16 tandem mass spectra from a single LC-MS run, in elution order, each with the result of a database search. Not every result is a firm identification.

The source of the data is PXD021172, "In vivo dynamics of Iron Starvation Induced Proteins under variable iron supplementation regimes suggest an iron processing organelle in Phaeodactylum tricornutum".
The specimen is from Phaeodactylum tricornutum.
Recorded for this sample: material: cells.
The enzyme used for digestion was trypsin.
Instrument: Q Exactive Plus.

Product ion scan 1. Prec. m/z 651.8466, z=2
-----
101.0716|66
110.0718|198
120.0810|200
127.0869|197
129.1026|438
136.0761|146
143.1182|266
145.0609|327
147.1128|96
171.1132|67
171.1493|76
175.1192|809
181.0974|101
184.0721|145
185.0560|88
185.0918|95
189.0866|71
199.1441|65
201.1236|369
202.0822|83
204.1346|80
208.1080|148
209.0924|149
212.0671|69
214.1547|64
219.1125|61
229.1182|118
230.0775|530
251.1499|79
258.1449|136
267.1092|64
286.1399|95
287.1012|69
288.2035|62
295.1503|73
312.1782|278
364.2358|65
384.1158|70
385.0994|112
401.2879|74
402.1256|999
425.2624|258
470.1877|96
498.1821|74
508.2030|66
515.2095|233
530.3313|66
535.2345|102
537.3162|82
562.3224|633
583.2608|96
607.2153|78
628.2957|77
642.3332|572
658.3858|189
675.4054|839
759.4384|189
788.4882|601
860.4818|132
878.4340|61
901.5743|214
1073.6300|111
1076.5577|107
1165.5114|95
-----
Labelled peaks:
- 175.1192: y1 +R
- 312.1782: y2 +H
- 425.2624: y3 +L
- 562.3224: y4 +H
- 675.4054: y5 +L
- 788.4882: y6 +I
- 901.5743: y7 +L
- 1073.6300: y8 +D(+57.02)
- 537.3162: y8++
- 230.0775: b2 +DN
- 402.1256: b3 +D(+57.02)
- 515.2095: b4 +L
- 628.2957: b5 +I
- 878.4340: b7 +LH
- 295.1503: y2-NH3
- 658.3858: y5-NH3
- 212.0671: b2-H2O
- 384.1158: b3-H2O
- 385.0994: b3-NH3
- 498.1821: b4-NH3
- 202.0822: a2
- 251.1499: int. LH
- 258.1449: int. D(+57.02)L-CO
- 286.1399: int. D(+57.02)L
- 287.1012: int. ND(+57.02)
- 364.2358: int. ILH
- 110.0718: H immonium
Peptide matches:
1. DND(+57.02)LILHLHR (75%)
2. something else (25%)
Measured neutral mass: 1301.679 Da

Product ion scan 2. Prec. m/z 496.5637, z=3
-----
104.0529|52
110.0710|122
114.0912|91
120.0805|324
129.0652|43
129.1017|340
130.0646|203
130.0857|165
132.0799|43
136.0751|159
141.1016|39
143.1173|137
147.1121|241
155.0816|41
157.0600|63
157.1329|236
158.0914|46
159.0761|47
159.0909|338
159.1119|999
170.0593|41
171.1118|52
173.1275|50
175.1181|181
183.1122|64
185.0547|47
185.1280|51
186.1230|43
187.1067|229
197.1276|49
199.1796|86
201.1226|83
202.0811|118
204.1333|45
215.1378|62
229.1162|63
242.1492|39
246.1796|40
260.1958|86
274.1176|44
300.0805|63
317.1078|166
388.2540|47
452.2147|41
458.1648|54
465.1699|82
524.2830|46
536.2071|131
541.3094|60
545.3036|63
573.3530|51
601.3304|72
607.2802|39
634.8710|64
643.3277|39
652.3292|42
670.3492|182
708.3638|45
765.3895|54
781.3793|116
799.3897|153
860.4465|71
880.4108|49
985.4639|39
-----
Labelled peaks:
- 147.1121: y1 +K
- 246.1796: y2 +V
- 159.1119: y3++ +A
- 388.2540: y4 +A
- 541.3094: y5 +H(+15.99)
- 670.3492: y6 +E
- 799.3897: y7 +E
- 985.4639: y8 +W
- 187.1067: b2 +SV
- 129.1017: y1-H2O
- 130.0857: y1-NH3
- 524.2830: y5-NH3
- 781.3793: y7-H2O
- 143.1173: int. AV-CO
- 171.1118: int. AV
- 202.0811: int. SN
- 242.1492: int. AAV
- 317.1078: int. SND
- 110.0710: H immonium
- 159.0909: W immonium
Peptide matches:
1. SVSNDWEEH(+15.99)AAVK (90%)
Precursor error: +0.3 ppm
Share of listed intensity explained: 52%
Measured neutral mass: 1486.669 Da

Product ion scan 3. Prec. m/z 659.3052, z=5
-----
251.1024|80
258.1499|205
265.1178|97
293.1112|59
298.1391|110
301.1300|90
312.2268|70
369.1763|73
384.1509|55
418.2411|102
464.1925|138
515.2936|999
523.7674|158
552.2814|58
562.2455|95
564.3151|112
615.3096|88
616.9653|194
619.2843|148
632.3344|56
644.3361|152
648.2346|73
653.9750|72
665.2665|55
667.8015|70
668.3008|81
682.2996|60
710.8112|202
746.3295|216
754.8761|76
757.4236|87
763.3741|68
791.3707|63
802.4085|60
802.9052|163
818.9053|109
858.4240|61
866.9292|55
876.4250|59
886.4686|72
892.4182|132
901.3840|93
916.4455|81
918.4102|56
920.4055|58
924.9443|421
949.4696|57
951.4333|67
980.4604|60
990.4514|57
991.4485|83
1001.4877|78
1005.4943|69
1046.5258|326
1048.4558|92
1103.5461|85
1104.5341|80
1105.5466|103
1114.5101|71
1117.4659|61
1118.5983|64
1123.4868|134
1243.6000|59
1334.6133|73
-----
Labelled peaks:
- 418.2411: y4
- 515.2936: y5 +P
- 258.1499: y5++
- 644.3361: y6 +E
- 757.4236: y7 +L
- 886.4686: y8 +E
- 1001.4877: y9 +D
- 754.8761: y13++
- 818.9053: y15++ +GA
- 876.4250: y16++ +D
- 924.9443: y17++ +P
- 616.9653: y17+++
- 1114.5101: y20++ +SYE
- 665.2665: b5
- 918.4102: b8 +PVG
- 980.4604: y18-H2O++
- 648.2346: b5-NH3
- 901.3840: b8-NH3
- 1048.4558: b9-NH3
- 251.1024: int. SY
- 265.1178: int. YE-CO
- 293.1112: int. YE
- 301.1300: int. YH
- 464.1925: int. YYH
Peptide matches:
1. SNYYHPVGFSYEPDGAH(+57.02)ANKDELEPGVSR (30%)
2. something else (70%)
Measured neutral mass: 3291.490 Da

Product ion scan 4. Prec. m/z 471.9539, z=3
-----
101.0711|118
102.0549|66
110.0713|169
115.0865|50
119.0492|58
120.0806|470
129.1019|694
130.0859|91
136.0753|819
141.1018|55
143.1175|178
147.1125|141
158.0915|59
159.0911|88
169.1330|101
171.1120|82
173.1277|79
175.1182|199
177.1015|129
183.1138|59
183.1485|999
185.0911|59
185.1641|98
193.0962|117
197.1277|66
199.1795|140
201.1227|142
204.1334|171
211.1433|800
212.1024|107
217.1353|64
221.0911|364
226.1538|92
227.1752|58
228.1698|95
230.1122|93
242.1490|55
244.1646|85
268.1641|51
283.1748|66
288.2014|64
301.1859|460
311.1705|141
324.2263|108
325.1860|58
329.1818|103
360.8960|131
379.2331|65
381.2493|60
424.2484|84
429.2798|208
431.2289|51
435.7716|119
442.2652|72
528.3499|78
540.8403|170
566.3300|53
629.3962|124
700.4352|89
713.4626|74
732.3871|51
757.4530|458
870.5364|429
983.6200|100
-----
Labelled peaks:
- 147.1125: y1 +K
- 244.1646: y2 +P
- 429.2798: y3 +K(+57.02)
- 528.3499: y4 +V
- 629.3962: y5 +T
- 700.4352: y6 +A
- 757.4530: y7 +G
- 379.2331: y7++
- 870.5364: y8 +L
- 435.7716: y8++
- 983.6200: y9 +L
- 540.8403: y10++ +P
- 360.8960: y10+++
- 221.0911: b2 +YG
- 431.2289: b4 +IP
- 129.1019: y1-H2O
- 130.0859: y1-NH3
- 226.1538: y2-H2O
- 193.0962: a2
- 212.1024: int. GAT-H2O
- 230.1122: int. GAT
- 242.1490: int. LGA
- 268.1641: int. GIP
- 324.2263: int. IPL
- 329.1818: int. GATV
- 381.2493: int. GIPL
- 136.0753: Y immonium
Peptide matches:
1. YGIPLLGATVK(+57.02)PK (65%)
2. something else (35%)
Measured neutral mass: 1412.840 Da

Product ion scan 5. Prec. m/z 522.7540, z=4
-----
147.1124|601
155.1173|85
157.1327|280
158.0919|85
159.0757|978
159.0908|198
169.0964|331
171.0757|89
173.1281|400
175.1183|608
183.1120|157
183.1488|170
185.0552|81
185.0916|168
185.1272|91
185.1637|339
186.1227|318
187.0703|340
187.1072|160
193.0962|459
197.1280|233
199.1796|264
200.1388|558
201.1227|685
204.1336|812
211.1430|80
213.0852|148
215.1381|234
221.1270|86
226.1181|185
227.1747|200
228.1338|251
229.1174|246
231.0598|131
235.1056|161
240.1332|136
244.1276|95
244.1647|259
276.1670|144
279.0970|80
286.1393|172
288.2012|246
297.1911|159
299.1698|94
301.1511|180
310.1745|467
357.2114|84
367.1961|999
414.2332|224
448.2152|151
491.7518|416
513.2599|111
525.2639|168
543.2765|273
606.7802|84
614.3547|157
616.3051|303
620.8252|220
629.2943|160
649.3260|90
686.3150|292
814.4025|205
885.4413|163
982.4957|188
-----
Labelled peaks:
- 147.1124: y1 +K
- 310.1745: y2 +Y
- 629.2943: y4 +FD(+57.02)
- 686.3150: y5 +G
- 814.4025: y6 +K
- 885.4413: y7 +A
- 982.4957: y8 +P
- 491.7518: y8++
- 606.7802: y10++ +DD
- 187.0703: b2 +DA
- 543.2765: b5 +IKD
- 525.2639: b5-H2O
- 159.0757: a2
- 286.1393: int. DIG
- 297.1911: int. PAK
- 357.2114: int. IKD
- 414.2332: int. KDIG
Peptide matches:
1. DAIKDIGYDDPAKGFD(+57.02)YK (55%)
2. DAIKDIGYDDPAKGFDYK(+57.02) (10%)
3. something else (35%)
Measured neutral mass: 2086.987 Da

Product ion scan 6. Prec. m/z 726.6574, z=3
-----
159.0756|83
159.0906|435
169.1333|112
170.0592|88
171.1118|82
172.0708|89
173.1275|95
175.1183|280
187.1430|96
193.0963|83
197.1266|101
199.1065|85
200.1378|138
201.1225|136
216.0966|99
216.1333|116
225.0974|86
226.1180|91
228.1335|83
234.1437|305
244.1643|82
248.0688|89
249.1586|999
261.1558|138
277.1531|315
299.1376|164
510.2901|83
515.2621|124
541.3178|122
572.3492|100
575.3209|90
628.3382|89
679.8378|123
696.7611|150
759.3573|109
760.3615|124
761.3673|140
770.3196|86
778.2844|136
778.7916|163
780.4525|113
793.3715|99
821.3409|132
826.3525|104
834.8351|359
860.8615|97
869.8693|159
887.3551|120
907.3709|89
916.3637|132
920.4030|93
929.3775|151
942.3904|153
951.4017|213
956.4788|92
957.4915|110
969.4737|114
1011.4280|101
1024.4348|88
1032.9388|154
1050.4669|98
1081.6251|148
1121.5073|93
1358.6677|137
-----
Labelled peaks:
- 234.1437: y2 +SK
- 510.2901: y4 +YI
- 826.3525: y15++
- 869.8693: y16++ +S
- 951.4017: y17++ +Y
- 1032.9388: y18++ +Y
- 277.1531: b2 +IY
- 216.1333: y2-H2O
- 860.8615: y16-H2O++
- 942.3904: y17-H2O++
- 249.1586: a2
Peptide matches:
1. IYYSSSTGNTEQVAEYISK plus a calcium ion in place of two protons (+37.947 Da), site not determined (40%)
2. something else (60%)
Measured neutral mass: 2176.950 Da

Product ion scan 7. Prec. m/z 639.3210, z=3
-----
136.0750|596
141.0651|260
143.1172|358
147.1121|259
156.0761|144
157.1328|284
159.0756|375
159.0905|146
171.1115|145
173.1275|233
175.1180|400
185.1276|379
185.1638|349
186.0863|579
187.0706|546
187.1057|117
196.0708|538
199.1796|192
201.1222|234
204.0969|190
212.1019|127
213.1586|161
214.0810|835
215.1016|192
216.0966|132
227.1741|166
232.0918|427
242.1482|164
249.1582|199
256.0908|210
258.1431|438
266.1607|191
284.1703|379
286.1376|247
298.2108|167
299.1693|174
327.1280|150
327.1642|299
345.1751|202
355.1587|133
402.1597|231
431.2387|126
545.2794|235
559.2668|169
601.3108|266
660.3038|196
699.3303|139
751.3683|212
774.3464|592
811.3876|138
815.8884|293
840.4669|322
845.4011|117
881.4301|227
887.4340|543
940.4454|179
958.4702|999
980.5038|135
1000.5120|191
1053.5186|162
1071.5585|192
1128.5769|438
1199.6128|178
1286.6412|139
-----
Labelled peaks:
- 147.1121: y1 +K
- 284.1703: y2 +H
- 431.2387: y3 +F
- 545.2794: y4 +N
- 660.3038: y5 +D
- 774.3464: y6 +N
- 887.4340: y7 +L
- 1071.5585: y9 +IA
- 1128.5769: y10 +G
- 1199.6128: y11 +A
- 1286.6412: y12 +S
- 232.0918: b2 +(+57.02)-SS
- 345.1751: b3 +I
- 559.2668: b5 +VD
- 845.4011: b9
- 958.4702: b10 +I
- 266.1607: y2-H2O
- 214.0810: b2-H2O
- 327.1642: b3-H2O
- 699.3303: b7-H2O
- 204.0969: a2
- 216.0966: int. SAG
- 242.1482: int. AGI
- 286.1376: int. VDA
- 298.2108: int. IAL
- 299.1693: int. ALN
Peptide matches:
1. (+57.02)-SSIVDASAGIALNDNFHK (70%)
2. something else (30%)
Measured neutral mass: 1914.941 Da

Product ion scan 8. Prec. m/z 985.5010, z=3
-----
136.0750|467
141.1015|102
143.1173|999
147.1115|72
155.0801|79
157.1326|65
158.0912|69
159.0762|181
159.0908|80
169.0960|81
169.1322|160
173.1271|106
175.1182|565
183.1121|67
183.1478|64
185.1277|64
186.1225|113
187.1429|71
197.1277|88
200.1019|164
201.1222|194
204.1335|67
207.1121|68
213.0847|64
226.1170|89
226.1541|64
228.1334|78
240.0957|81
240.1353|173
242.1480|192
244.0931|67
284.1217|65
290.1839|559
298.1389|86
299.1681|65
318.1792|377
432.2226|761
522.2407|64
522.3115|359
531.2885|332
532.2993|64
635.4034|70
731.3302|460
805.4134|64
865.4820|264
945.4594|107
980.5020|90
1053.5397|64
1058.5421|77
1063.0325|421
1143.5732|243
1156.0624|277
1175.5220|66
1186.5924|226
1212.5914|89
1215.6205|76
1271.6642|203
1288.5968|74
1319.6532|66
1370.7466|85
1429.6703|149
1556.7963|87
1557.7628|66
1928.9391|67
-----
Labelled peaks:
- 175.1182: y1 +R
- 522.3115: y4 +PIH
- 635.4034: y5 +L
- 865.4820: y7 +ET
- 980.5020: y8 +D
- 1143.5732: y9 +Y
- 1271.6642: y10 +K
- 1370.7466: y11 +V
- 1556.7963: y13 +GE
- 1928.9391: y16 +DEQ
- 1063.0325: y18++ +PV
- 1156.0624: y20++ +GE
- 1212.5914: y21++ +I
- 318.1792: b2 +(+57.02)-IF
- 432.2226: b3 +N
- 531.2885: b4 +V
- 158.0912: y1-NH3
- 143.1173: a1
- 290.1839: a2
- 169.1322: int. PV-CO
- 197.1277: int. PV
- 284.1217: int. GEP
- 136.0750: Y immonium
Peptide matches:
1. (+57.02)-IFNVIGEPVDEQGEVKYDETLPIHR (65%)
2. something else (35%)
Measured neutral mass: 2953.481 Da

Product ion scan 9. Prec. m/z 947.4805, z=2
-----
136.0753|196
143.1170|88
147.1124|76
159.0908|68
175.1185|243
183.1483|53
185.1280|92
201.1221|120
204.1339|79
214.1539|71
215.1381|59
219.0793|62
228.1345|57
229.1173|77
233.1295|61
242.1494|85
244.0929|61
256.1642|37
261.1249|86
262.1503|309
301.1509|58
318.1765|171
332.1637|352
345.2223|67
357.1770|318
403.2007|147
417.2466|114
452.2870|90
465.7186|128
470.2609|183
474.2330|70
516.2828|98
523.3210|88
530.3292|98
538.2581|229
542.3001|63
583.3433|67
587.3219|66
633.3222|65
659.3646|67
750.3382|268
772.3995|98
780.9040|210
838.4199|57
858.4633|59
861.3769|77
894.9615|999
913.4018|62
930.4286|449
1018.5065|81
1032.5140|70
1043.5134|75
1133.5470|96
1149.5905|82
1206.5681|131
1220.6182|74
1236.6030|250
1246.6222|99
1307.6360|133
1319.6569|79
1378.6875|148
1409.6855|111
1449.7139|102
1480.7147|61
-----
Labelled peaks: none made
Peptide matches: unidentified
Measured neutral mass: 1892.946 Da

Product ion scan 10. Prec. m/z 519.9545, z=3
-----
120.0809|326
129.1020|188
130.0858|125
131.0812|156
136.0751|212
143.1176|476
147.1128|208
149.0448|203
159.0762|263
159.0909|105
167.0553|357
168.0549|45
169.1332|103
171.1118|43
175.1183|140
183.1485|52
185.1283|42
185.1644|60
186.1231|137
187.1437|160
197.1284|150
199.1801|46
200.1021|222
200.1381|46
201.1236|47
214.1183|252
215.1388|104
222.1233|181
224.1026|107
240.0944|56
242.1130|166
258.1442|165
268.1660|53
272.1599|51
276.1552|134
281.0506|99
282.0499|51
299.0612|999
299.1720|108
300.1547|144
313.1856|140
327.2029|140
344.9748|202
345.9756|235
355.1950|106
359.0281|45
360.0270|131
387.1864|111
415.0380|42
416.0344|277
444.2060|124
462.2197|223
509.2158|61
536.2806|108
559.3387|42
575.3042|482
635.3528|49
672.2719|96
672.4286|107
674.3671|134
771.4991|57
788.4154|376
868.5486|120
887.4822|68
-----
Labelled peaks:
- 147.1128: y1 +K
- 276.1552: y2 +E
- 462.2197: y3 +E(+57.02)
- 575.3042: y4 +L
- 674.3671: y5 +V
- 788.4154: y6 +N
- 887.4822: y7 +V
- 159.0762: b2 +AS
- 129.1020: y1-H2O
- 130.0858: y1-NH3
- 258.1442: y2-H2O
- 444.2060: y3-H2O
- 242.1130: b3-H2O
- 355.1950: b4-H2O
- 131.0812: a2
- 299.1720: int. AQV
- 313.1856: int. IAQ
- 327.2029: int. QVV
Peptide matches:
1. ASTIAQVVNVLE(+57.02)EK (75%)
2. something else (25%)
Measured neutral mass: 1556.842 Da

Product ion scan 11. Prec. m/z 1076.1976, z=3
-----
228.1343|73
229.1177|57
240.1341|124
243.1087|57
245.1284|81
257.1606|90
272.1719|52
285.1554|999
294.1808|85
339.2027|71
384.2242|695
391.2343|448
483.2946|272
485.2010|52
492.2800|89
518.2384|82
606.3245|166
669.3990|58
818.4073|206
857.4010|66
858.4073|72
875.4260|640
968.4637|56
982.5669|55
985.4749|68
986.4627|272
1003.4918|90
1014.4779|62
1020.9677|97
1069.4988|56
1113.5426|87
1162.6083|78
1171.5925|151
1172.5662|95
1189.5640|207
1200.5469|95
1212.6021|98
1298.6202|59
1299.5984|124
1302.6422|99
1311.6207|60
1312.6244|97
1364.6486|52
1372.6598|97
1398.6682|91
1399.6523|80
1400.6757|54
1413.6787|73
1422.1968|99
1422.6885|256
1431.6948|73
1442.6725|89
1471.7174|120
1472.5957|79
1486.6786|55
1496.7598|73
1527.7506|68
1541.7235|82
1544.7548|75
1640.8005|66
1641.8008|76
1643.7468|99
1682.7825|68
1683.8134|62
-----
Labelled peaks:
- 294.1808: y2 +FK
- 391.2343: y3 +P
- 492.2800: y4 +T
- 606.3245: y5 +N
- 818.4073: y7 +PD
- 875.4260: y8 +G
- 1003.4918: y9 +Q
- 1189.5640: y10 +W
- 1302.6422: y11 +L
- 1431.6948: y12 +E
- 1544.7548: y13 +I
- 1372.6598: y24++
- 1422.1968: y25++ +V
- 1471.7174: y26++ +V
- 285.1554: b2 +(+57.02)-VQ
- 384.2242: b3 +V
- 483.2946: b4 +V
- 1171.5925: b10
- 1496.7598: b13 +PLD
- 857.4010: y8-H2O
- 858.4073: y8-NH3
- 985.4749: y9-H2O
- 986.4627: y9-NH3
- 1413.6787: y12-H2O
- 1527.7506: y13-NH3
- 1641.8008: y14-H2O
- 1298.6202: y23-NH3++
- 257.1606: a2
- 228.1343: int. QV
- 229.1177: int. LD
- 245.1284: int. PF
- 1422.6885: y25++ isotope
Peptide matches:
1. (+57.02)-VQVVMNTEGRPLDADIELWQGPDNTPFK (75%)
2. something else (25%)
Measured neutral mass: 3225.571 Da

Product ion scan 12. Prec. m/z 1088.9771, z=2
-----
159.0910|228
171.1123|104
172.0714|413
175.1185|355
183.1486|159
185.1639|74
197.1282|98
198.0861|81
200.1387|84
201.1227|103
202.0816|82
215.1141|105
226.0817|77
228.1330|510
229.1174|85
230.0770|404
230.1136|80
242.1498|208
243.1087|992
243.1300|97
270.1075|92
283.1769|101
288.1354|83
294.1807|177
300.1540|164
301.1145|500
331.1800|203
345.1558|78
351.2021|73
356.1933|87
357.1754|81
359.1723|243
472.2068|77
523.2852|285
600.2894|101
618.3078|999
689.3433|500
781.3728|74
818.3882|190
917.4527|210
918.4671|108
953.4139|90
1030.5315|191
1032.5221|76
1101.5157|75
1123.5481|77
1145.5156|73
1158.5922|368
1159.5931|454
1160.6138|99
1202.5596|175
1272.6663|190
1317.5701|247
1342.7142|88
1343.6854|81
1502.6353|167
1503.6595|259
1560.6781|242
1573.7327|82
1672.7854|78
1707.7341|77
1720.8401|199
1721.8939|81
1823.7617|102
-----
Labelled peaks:
- 294.1807: y2 +FK
- 523.2852: y4 +TQ
- 781.3728: y6 +EE
- 953.4139: y7 +D(+57.02)
- 1502.6353: y11
- 172.0714: b2 +NG
- 243.1087: b3 +A
- 356.1933: b4 +I
- 226.0817: b3-NH3
- 215.1141: a3
- 242.1498: int. GAI
- 300.1540: int. AID
- 357.1754: int. GAID
- 159.0910: W immonium
Peptide matches:
1. NGAIDFGWDTFD(+57.02)EETQFK (30%)
2. NGAID(+57.02)FGWDTFDEETQFK (5%)
3. something else (65%)
Measured neutral mass: 2175.940 Da

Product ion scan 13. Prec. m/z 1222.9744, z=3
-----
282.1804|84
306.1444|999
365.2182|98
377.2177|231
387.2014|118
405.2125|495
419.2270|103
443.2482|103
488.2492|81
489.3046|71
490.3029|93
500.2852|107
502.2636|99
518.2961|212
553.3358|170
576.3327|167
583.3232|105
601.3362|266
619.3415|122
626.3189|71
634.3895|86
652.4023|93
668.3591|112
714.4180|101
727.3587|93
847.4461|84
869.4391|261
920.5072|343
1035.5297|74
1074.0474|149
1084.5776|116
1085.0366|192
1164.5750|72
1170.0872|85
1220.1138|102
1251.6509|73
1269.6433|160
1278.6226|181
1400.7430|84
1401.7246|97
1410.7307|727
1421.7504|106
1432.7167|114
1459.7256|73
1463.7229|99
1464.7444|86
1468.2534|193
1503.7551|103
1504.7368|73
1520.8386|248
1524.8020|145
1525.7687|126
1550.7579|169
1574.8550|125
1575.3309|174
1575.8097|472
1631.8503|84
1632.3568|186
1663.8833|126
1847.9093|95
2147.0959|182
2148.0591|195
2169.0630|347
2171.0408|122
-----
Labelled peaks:
- 489.3046: y5
- 576.3327: y6 +S
- 920.5072: y10
- 1035.5297: y11 +D
- 1164.5750: y12 +E
- 1278.6226: y13 +N
- 1463.7229: y15 +GK
- 1550.7579: y16 +S
- 2147.0959: y22
- 1074.0474: y22++
- 1468.2534: y30++
- 1524.8020: y31++ +L
- 1575.3309: y32++ +T
- 1631.8503: y33++ +L
- 306.1444: b3 +SFA
- 405.2125: b4 +V
- 518.2961: b5 +L
- 619.3415: b6 +T
- 869.4391: b8 +LD(+21.98)
- 1251.6509: b12
- 1421.7504: b14 +VA
- 1520.8386: b15 +V
- 1459.7256: y30-NH3++
- 387.2014: b4-H2O
- 500.2852: b5-H2O
- 601.3362: b6-H2O
- 714.4180: b7-H2O
- 377.2177: a4
- 490.3029: a5
- 282.1804: int. PAL
- 553.3358: int. PALTVA
- 1632.3568: y33++ isotope
Peptide matches:
1. SFAVLTLDPALTVAVPEGTVISGKNEDGSTVSGTALK and a sodium ion in place of a proton (+21.982 Da), position not fixed by the fragments (40%)
2. something else (60%)
Measured neutral mass: 3665.901 Da

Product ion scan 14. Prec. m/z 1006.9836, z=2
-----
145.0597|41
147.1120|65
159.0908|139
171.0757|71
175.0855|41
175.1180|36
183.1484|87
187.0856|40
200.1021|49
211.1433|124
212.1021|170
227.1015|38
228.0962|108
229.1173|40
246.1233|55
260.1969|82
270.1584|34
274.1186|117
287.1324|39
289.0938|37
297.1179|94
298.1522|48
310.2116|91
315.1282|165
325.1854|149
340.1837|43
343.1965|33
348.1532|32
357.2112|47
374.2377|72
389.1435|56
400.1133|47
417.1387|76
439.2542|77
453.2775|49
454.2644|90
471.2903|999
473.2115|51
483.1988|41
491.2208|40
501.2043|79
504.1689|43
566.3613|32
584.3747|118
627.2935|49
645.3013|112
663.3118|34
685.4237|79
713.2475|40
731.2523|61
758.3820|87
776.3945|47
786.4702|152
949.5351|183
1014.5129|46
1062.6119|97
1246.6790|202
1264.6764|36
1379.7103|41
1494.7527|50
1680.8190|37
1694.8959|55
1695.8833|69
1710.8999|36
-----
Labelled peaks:
- 147.1120: y1 +K
- 260.1969: y2 +L
- 374.2377: y3 +N
- 471.2903: y4 +P
- 584.3747: y5 +L
- 685.4237: y6 +T
- 786.4702: y7 +T
- 949.5351: y8 +Y
- 1062.6119: y9 +L
- 1264.6764: y10 +W(+15.99)
- 1379.7103: y11 +D
- 1494.7527: y12 +D
- 1680.8190: y13 +W
- 145.0597: b2 +SG
- 357.2112: y3-NH3
- 453.2775: y4-H2O
- 454.2644: y4-NH3
- 1246.6790: y10-H2O
- 228.0962: b3-H2O
- 315.1282: b4-H2O
- 501.2043: b5-H2O
- 731.2523: b7-H2O
- 183.1484: int. LP-CO
- 211.1433: int. LP
- 212.1021: int. PN
- 246.1233: int. SW-CO
- 274.1186: int. SW
- 325.1854: int. LPN
- 389.1435: int. SWD
- 417.1387: int. WDD
- 504.1689: int. SWDD
- 159.0908: W immonium
Peptide matches:
1. SGTSWDDW(+15.99)LYTTLPNLK (90%)
Precursor error: -0.0 ppm
Share of listed intensity explained: 70%
Measured neutral mass: 2011.953 Da

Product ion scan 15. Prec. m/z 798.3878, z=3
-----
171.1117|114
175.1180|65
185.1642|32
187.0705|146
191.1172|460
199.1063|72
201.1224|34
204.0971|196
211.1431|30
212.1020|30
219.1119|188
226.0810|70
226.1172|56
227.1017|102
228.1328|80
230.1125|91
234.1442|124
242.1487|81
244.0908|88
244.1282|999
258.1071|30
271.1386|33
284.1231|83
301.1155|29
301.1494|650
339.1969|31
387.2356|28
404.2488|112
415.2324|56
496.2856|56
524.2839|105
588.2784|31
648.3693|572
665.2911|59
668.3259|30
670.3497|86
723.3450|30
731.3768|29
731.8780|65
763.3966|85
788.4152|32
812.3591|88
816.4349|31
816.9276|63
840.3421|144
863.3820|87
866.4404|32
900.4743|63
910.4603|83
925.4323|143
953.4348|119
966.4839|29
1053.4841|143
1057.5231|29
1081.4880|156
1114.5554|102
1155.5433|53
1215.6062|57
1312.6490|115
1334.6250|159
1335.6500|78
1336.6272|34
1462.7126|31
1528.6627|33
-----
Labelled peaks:
- 234.1442: y2 +SK
- 404.2488: y4 +GL
- 648.3693: y6 +PF
- 763.3966: y7 +D
- 910.4603: y8 +F
- 1057.5231: y9 +F
- 1114.5554: y10 +G
- 1215.6062: y11 +T
- 1312.6490: y12 +P
- 966.4839: y18++
- 219.1119: b2 +AF
- 840.3421: b8
- 953.4348: b9 +I
- 1081.4880: b10 +Q
- 1336.6272: b13 +PTG
- 191.1172: a2
- 925.4323: a9
- 228.1328: int. AGV
- 415.2324: int. PFGL
- 665.2911: int. PTGFFD
Peptide matches:
1. AFENEAGVIQPTGFFDPFGLSK with a sodium ion in place of a proton (+21.982 Da); the site is not settled (90%)
Measured neutral mass: 2392.142 Da

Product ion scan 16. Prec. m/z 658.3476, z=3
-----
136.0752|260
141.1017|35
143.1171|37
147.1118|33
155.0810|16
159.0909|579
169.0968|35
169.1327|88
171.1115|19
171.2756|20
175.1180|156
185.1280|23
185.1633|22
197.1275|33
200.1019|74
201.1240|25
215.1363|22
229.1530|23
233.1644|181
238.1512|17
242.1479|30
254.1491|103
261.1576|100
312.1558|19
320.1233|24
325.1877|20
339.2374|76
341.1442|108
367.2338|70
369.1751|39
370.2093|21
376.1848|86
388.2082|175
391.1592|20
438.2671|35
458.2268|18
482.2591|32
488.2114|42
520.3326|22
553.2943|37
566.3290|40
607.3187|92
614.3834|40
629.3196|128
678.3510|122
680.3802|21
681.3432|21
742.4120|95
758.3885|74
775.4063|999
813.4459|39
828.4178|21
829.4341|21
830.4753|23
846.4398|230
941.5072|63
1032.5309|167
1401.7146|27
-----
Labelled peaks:
- 175.1180: y1 +R
- 607.3187: y4 +D(+57.02)FL
- 678.3510: y5 +A
- 775.4063: y6 +P
- 388.2082: y6++
- 846.4398: y7 +A
- 1032.5309: y8 +W
- 1401.7146: y12
- 261.1576: b2 +IF
- 376.1848: b3 +D
- 629.3196: b6 +PVG
- 742.4120: b7 +L
- 813.4459: b8 +A
- 941.5072: b9 +Q
- 758.3885: y6-NH3
- 828.4178: y7-H2O
- 233.1644: a2
- 141.1017: int. AP-CO
- 143.1171: int. GL-CO
- 169.0968: int. AP
- 169.1327: int. PV-CO
- 171.1115: int. GL
- 185.1280: int. LA
- 197.1275: int. PV
- 200.1019: int. AQ
- 242.1479: int. GLA
- 254.1491: int. PVG
- 312.1558: int. DPV
- 320.1233: int. D(+57.02)F
- 341.1442: int. PAD(+57.02)
- 367.2338: int. PVGL
- 369.1751: int. DPVG
- 370.2093: int. GLAQ
- 391.1592: int. AD(+57.02)F
- 438.2671: int. PVGLA
- 488.2114: int. PAD(+57.02)F
- 566.3290: int. PVGLAQ
- 159.0909: W immonium
Peptide matches:
1. IFDPVGLAQWAPAD(+57.02)FLR (70%)
2. something else (30%)
Measured neutral mass: 1972.021 Da